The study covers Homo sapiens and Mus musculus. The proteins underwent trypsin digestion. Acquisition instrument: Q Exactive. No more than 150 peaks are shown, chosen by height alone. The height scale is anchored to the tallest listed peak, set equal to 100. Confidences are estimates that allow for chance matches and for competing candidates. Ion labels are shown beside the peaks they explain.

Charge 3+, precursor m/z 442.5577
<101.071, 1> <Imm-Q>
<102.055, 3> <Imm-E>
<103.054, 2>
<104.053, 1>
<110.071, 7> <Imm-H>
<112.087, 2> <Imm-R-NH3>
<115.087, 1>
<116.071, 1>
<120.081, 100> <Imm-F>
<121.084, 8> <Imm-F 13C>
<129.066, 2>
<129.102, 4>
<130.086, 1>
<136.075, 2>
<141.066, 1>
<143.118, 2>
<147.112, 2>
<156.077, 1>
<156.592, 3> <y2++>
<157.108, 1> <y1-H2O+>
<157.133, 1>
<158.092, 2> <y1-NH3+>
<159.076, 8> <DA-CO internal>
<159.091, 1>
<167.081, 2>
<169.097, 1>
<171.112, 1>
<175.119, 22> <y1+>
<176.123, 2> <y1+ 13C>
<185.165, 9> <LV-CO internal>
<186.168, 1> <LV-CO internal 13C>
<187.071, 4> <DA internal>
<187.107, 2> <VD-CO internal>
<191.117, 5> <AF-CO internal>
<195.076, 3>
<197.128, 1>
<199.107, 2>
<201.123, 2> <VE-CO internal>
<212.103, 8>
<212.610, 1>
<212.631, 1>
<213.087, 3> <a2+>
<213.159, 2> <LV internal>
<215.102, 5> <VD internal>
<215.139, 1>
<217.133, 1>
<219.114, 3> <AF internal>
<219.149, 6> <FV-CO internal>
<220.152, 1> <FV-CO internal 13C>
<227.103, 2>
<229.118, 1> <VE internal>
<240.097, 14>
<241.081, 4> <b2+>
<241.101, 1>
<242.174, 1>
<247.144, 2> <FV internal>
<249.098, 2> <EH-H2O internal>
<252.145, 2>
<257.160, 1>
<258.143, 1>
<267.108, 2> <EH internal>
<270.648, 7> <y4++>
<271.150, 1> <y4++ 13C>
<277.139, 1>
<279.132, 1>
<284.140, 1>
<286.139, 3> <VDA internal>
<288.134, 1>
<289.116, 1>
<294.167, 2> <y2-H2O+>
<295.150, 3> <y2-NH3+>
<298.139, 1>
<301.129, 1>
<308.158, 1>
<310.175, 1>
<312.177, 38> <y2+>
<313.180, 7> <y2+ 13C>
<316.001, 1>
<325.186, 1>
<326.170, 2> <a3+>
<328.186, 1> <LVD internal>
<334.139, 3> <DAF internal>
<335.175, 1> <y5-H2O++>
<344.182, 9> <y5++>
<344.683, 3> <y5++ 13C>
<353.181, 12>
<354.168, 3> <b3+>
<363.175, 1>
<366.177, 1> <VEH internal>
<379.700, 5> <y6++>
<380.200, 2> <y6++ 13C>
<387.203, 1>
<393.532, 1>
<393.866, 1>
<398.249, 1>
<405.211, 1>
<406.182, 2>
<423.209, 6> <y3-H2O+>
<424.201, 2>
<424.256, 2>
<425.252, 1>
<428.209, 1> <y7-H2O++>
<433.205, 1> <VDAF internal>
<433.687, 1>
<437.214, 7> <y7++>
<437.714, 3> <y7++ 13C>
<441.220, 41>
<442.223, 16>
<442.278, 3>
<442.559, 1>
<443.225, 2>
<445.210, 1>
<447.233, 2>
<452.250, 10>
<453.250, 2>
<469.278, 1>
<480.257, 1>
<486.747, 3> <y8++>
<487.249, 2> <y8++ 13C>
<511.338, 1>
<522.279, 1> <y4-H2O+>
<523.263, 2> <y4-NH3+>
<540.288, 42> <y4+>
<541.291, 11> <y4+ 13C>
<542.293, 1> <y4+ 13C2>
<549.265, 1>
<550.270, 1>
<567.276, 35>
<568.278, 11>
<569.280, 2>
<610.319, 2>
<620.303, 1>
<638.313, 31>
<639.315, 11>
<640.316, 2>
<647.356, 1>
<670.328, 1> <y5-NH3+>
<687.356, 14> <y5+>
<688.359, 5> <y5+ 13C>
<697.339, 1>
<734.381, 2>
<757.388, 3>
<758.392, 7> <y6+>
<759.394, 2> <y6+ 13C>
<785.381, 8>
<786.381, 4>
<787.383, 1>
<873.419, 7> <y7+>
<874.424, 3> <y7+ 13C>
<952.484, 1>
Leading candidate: [Gln->pyro-Glu]-QELVDAFVEHR (confidence 90%)
Chemical formula: C59H88N16O19; Error: +7.6 ppm; Backbone bonds with an ion: 8 of 10; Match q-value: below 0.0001; Precursor neutral mass: 1324.651 Da; Stretches of unproven order: Q1-E2, V8-E9